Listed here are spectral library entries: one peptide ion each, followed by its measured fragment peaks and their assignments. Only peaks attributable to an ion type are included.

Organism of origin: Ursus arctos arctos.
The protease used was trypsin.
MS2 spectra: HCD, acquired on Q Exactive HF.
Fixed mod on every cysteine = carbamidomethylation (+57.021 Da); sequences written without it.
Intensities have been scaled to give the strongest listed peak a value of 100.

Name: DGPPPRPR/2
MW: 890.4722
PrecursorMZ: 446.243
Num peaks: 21
70.07 21 P immonium
112.09 2 R-NH3 immonium
127.09 8 int GP-CO
155.08 7 int GP
173.05 1 b2+
175.12 4 y1+
252.10 1 b3-H2O+
270.11 3 b3+
272.17 3 y2+
303.18 4 y5-NH3++
311.69 5 y5++
351.71 6 y6-NH3++
360.22 10 y6++
380.22 1 y7-NH3++
388.73 100 y7++
437.24 4 precursor-H2O++
437.74 4 precursor-NH3++
508.30 5 y4-NH3+
525.33 5 y4+
605.35 10 y5-NH3+
622.38 11 y5+
Confidence: 99%